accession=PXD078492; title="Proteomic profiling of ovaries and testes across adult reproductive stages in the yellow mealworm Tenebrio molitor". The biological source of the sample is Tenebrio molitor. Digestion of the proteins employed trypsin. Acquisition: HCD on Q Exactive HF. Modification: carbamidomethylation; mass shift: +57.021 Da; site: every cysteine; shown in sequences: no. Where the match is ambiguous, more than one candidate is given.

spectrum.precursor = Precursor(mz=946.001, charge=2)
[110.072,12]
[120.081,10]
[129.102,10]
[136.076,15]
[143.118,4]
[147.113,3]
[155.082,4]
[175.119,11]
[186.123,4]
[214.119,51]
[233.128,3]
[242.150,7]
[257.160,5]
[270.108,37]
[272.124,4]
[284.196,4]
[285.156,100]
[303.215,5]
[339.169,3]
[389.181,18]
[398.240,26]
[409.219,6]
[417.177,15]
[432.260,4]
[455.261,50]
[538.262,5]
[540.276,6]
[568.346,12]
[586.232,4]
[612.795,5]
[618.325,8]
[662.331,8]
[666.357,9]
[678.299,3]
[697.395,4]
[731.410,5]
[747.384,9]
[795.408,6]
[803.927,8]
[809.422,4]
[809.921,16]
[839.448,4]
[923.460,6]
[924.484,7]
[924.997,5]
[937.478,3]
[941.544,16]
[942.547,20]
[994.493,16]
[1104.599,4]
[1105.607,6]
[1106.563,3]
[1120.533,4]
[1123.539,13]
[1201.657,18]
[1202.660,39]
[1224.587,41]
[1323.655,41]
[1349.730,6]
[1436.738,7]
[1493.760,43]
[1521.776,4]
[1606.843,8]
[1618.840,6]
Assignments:
- 175.119: y1
- 409.219: y3
- 538.262: y4
- 666.357: y5
- 795.408: y6
- 923.460: y7
- 994.493: y8
- 1123.539: y9
- 1224.587: y10
- 612.795: y10++
- 1323.655: y11
- 662.331: y11++
- 1436.738: y12
- 1493.760: y13
- 747.384: y13++
- 1606.843: y14
- 803.927: y14++
- 839.448: y15++
- 214.119: b2
- 285.156: b3
- 398.240: b4
- 455.261: b5
- 568.346: b6
- 186.123: a2
- 257.160: a3
- 937.478: precursor-NH3++
- 242.150: int AIG
- 284.196: int IGI
- 120.081: imm F
Potential peptides:
* (carb)-GLAIGIVTEAQEKEFSR (strong)
Modified residues: carbamylation on the N-terminus; Monoisotopic mass: 1889.9847 Da; Share of listed intensity explained: 62%; Cleavages seen: 14 of 16; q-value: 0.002; Protein: Melanization-related protein (160 kDa MRP, Q9NDN7); Location: 113-129; Residues whose order the peaks leave open: G1-L2, F15-S16